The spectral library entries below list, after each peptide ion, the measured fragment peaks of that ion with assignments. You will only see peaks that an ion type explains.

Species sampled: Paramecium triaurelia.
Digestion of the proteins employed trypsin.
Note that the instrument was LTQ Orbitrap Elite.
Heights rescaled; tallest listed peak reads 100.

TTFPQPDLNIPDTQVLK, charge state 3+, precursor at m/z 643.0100
mz[120.0805] = 9 imm(F); mz[147.1126] = 6 y1; mz[226.1185] = 13 PQ internal; mz[260.1964] = 7 y2; mz[332.1634] = 8 b3-18; mz[400.7292] = 33 y7^2; mz[438.1987] = 6 PQPD internal; mz[440.2144] = 12 PDLN internal; mz[442.1913] = 7 PDTQ internal; mz[541.2621] = 12 PDTQV internal
mz[575.2844] = 8 b5; mz[588.3727] = 8 y5; mz[654.3445] = 6 PDTQVL internal; mz[665.3257] = 10 PQPDLN internal; mz[703.4004] = 9 y6; mz[787.3603] = 6 b7; mz[800.4525] = 100 y7; mz[900.4503] = 6 b8; mz[996.4797] = 9 b9-18; mz[1014.4920] = 15 b9
mz[1027.5815] = 4 y9
Conf.: very strong

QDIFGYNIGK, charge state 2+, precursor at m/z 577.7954
mz[101.0699] = 6 a1; mz[120.0798] = 39 imm(F); mz[136.0746] = 4 imm(Y); mz[147.1118] = 6 y1; mz[186.1216] = 4 y2-18; mz[204.1333] = 31 y2; mz[216.0972] = 9 a2; mz[226.0798] = 21 b2-18; mz[244.0918] = 44 b2; mz[278.1124] = 3 YN internal
mz[317.2176] = 18 y3; mz[335.1343] = 13 GYN internal; mz[357.1761] = 17 b3; mz[399.7101] = 11 y7^2; mz[414.2343] = 3 y4-17; mz[431.2605] = 19 y4; mz[448.2198] = 5 GYNI internal; mz[482.2022] = 8 FGYN internal; mz[487.2171] = 6 b4-17; mz[544.2398] = 8 b5-17
mz[568.7895] = 85 precursor-18^2; mz[594.3176] = 19 y5; mz[651.3455] = 100 y6; mz[706.3190] = 6 b6-18; mz[798.4143] = 94 y7; mz[820.3615] = 22 b7-18; mz[911.4985] = 32 y8; mz[933.4461] = 8 b8-18; mz[1026.5253] = 14 y9
Conf.: very strong